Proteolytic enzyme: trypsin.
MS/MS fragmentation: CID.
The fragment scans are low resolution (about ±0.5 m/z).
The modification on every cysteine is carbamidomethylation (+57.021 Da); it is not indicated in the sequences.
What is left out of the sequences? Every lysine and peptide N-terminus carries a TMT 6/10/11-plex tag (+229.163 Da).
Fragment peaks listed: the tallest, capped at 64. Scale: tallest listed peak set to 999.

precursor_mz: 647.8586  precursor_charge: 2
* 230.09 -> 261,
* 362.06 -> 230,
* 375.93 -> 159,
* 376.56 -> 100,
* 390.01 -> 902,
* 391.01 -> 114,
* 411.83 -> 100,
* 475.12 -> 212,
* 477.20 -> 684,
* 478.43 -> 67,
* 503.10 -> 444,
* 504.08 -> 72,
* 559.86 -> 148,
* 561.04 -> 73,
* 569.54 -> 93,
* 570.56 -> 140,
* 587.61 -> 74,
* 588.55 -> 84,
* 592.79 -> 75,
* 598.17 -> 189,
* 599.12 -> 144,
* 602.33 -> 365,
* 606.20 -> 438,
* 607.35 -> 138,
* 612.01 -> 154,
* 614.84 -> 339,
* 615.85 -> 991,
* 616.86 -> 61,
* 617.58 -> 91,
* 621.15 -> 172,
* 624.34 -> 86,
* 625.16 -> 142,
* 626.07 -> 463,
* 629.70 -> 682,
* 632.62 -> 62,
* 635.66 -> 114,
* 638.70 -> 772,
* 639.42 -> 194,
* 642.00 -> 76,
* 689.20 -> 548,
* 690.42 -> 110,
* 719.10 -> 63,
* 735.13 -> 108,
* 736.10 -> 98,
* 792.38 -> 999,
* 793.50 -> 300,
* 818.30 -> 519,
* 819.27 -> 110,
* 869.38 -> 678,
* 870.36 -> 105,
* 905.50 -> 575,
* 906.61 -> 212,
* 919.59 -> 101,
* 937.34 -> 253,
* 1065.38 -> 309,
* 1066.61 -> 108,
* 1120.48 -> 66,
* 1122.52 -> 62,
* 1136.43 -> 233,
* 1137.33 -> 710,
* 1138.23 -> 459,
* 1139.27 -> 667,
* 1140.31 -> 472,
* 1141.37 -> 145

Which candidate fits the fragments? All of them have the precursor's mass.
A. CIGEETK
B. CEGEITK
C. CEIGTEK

A.

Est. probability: 0.99
What each peak is:
| m/z | ion |
|---|---|
| 362.06 | a1 |
| 375.93 | y1 |
| 390.01 | b1 |
| 391.01 | b1 isotope |
| 475.12 | a2 |
| 477.20 | y2 |
| 503.10 | b2 |
| 504.08 | b2 isotope |
| 606.20 | y3 |
| 607.35 | y3 isotope |
| 638.70 | precursor-H2O 2+ |
| 689.20 | b4 |
| 735.13 | y4 |
| 792.38 | y5 |
| 793.50 | y5 isotope |
| 818.30 | b5 |
| 819.27 | b5 isotope |
| 905.50 | y6 |
| 906.61 | y6 isotope |